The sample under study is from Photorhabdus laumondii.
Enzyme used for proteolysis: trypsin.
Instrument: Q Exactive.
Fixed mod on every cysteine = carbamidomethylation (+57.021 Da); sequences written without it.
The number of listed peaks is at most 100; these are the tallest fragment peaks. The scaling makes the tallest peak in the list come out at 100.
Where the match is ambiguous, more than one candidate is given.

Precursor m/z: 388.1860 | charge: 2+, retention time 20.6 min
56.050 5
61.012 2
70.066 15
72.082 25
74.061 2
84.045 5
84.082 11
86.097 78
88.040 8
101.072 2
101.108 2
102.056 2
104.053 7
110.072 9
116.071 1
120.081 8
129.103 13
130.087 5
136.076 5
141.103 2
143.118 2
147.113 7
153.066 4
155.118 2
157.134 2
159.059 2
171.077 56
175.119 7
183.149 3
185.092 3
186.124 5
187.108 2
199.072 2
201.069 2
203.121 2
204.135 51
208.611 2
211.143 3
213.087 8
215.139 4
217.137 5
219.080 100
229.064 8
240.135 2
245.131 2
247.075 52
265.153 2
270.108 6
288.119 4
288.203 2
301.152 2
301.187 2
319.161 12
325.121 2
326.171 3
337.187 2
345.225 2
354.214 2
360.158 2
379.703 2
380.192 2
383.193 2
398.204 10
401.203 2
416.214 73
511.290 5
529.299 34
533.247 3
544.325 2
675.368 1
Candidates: {"DMLPDGK": 0.99}
Chemical formula: C32H54N8O12S | Calculated mass: 774.3582 Da | Explained intensity: 75% | Backbone bonds with an ion: 5 of 6 | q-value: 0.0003 | From protein: Large ribosomal subunit assembly factor BipA (typA, A0A6L9JPV0) | Taxon: Photorhabdus laumondii | Neutral mass: 774.357 Da | Order not shown by the fragments: D1-M2
Annotation: 147.113 -> y1; 204.135 -> y2; 319.161 -> y3; 416.214 -> y4; 208.611 -> y4^2+; 529.299 -> y5; 265.153 -> y5^2+; 247.075 -> b2; 360.158 -> b3; 129.103 -> y1-H2O; 130.087 -> y1-NH3; 186.124 -> y2-H2O; 187.108 -> y2-NH3; 301.152 -> y3-H2O; 398.204 -> y4-H2O; 511.290 -> y5-H2O; 229.064 -> b2-H2O; 88.040 -> a1; 219.080 -> a2; 183.149 -> internal-LP-CO; 185.092 -> internal-PD-CO; 211.143 -> internal-LP; 213.087 -> internal-PD; 217.137 -> internal-ML-CO; 245.131 -> internal-ML; 270.108 -> internal-PDG; 326.171 -> internal-LPD; 383.193 -> internal-LPDG; 70.066 -> Imm-P; 84.082 -> Imm-K-NH3; 86.097 -> Imm-L/I; 101.108 -> Imm-K; 104.053 -> Imm-M